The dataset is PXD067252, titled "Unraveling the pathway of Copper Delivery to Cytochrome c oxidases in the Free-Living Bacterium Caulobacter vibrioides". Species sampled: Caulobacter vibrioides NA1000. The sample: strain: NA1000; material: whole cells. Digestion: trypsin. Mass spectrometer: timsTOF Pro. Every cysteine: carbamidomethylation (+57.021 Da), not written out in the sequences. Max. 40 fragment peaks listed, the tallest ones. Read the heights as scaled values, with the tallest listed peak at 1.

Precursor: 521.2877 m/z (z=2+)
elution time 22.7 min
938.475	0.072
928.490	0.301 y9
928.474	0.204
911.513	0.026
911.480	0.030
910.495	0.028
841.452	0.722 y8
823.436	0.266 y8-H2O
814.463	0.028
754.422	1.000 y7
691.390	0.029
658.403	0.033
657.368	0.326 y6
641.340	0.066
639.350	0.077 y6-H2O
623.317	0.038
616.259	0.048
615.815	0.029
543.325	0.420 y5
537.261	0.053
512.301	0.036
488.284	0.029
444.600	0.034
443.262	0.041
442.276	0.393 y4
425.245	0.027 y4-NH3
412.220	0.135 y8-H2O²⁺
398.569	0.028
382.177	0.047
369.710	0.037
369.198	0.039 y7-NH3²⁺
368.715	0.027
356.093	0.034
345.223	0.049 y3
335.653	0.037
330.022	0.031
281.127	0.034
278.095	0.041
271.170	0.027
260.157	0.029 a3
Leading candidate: ISSPNTPGLR
ID confidence: 0.99
Calculated mass: 1040.5615 Da
Explained intensity: 76%
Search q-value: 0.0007
Measured neutral mass: 1040.561 Da
Order not shown by the fragments: G8-R10